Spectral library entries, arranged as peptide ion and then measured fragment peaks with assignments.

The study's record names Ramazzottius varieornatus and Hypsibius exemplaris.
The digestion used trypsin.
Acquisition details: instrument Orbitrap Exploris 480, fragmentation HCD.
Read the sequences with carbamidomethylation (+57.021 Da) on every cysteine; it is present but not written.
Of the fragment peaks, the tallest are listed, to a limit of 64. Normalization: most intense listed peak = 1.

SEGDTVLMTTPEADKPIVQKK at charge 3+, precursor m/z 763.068
BEGIN PEAKS
1. 169.133	0.08
2. 171.077	0.25
3. 173.129	0.09 = internal TV-CO
4. 189.087	1.00 = a(2)
5. 201.123	0.09 = internal TV
6. 213.159	0.07 = internal VL
7. 217.082	0.83 = b(2)
8. 217.137	0.15 = internal LM-CO
9. 227.102	0.07 = internal PE
10. 245.132	0.12 = internal LM
11. 256.093	0.16 = b(3)-H2O
12. 274.104	0.34 = b(3)
13. 275.207	0.20 = y(2)
14. 298.139	0.10 = internal PEA
15. 328.166	0.07
16. 355.163	0.12
17. 389.131	0.20 = b(4)
18. 403.264	0.09 = y(3)
19. 413.166	0.11 = internal PEAD
20. 429.217	0.16
21. 437.128	0.07
22. 454.158	0.10
23. 472.171	0.18 = b(5)-H2O
24. 490.173	0.15 = b(5)
25. 502.335	0.09 = y(4)
26. 541.261	0.10 = internal PEADK
27. 543.246	0.07
28. 553.228	0.11
29. 561.252	0.08 = a(6)
30. 566.368	0.07 = internal PIVQK
31. 571.237	0.19 = b(6)-H2O
32. 589.246	0.10 = b(6)
33. 626.867	0.41 = y(11)++
34. 627.368	0.66
35. 677.389	0.19 = y(12)++
36. 677.895	0.19 = y(12)++ isotope
37. 684.318	0.08 = b(7)-H2O
38. 699.392	0.08
39. 712.472	0.31 = y(6)
40. 727.910	0.19 = y(13)++
41. 728.419	0.23
42. 793.437	0.22 = y(14)++
43. 793.935	0.50
44. 840.572	0.19 = y(7)
45. 841.560	0.12
46. 849.978	0.34 = y(15)++
47. 850.478	0.92
48. 899.514	0.11 = y(16)++
49. 900.017	0.29
50. 950.534	0.20
51. 961.426	0.07
52. 978.529	0.09
53. 1026.639	0.11 = y(9)
54. 1027.595	0.11
55. 1036.564	0.32
56. 1107.609	0.07
57. 1252.726	0.71 = y(11)
58. 1253.727	0.83 = y(11) isotope
59. 1353.781	0.11 = y(12)
60. 1354.789	0.18 = y(12) isotope
61. 1454.824	0.14 = y(13)
62. 1455.828	0.16 = y(13) isotope
63. 1586.860	0.11
64. 1587.885	0.08
END PEAKS
How sure: near certain